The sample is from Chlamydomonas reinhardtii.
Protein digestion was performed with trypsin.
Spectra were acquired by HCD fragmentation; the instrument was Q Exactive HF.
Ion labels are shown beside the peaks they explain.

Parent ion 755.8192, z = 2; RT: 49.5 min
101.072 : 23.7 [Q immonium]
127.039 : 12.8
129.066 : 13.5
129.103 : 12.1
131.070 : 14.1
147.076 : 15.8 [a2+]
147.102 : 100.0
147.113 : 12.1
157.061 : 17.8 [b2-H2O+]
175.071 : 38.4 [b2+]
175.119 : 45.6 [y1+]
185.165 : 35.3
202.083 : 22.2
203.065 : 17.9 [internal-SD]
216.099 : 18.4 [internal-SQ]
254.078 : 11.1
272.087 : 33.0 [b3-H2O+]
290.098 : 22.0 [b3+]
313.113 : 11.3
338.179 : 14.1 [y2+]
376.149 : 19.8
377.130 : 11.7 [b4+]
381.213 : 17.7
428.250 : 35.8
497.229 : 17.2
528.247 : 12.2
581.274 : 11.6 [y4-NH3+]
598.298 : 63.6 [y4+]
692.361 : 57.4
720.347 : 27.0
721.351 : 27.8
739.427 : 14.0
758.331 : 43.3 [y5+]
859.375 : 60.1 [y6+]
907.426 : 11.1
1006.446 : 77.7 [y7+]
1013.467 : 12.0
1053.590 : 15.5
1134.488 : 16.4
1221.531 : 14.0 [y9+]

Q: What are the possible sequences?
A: SSDSQFTC[Carbamidomethyl]PYYR
Reliability: very strong, 99%

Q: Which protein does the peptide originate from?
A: Choline transporter-like protein (CHLRE_01g021500v5, A0A2K3E635), residues 123 to 134.

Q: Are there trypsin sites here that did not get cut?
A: None.

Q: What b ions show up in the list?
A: b2, b3 and b4.

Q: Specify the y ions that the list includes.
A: y1, y2, y4, y5, y6, y7 and y9.